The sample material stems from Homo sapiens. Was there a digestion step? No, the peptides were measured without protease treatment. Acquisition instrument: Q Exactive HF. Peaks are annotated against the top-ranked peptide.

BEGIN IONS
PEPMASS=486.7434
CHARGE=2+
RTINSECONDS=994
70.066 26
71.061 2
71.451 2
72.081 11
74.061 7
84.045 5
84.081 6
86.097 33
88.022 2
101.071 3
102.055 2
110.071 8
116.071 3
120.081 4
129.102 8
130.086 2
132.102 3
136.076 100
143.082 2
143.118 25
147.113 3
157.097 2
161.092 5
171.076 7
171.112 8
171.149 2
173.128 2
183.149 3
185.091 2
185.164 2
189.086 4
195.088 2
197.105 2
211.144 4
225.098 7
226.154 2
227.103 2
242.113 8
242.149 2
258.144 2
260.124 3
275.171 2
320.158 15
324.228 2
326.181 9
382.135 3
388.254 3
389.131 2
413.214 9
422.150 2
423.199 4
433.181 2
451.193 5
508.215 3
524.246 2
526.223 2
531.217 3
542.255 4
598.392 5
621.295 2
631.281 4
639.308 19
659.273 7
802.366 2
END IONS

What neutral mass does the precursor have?
A neutral mass of 971.472 Da follows from (m/z − 1.00728) × 2.

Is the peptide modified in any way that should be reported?
No, none to report.

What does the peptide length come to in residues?
A total of 9 residues.

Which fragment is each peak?
132.10 = y1, 326.18 = y3, 413.21 = y4, 542.26 = y5, 639.31 = y6, 320.16 = y6++, 802.37 = y7, 171.11 = b2, 524.25 = y5-H2O, 621.30 = y6-H2O, 143.12 = a2, 195.09 = internal-HG, 225.10 = internal-SH, 227.10 = internal-PE, 451.19 = internal-PESH, 508.22 = internal-PESHG, 70.07 = immonium P, 84.05 = immonium E-H2O, 86.10 = immonium L/I, 102.06 = immonium E, 110.07 = immonium H, 136.08 = immonium Y

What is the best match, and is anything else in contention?
GLYPESHGI
Probability: 99%

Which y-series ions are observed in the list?
y1, y3, y4, y5, y6 and y7.

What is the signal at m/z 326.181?
You are looking at y3 at m/z 326.181, which corresponds to the last 3 residues (HGI), charge 1+.

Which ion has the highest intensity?
m/z 136.076 is immonium Y: the immonium ion of tyrosine.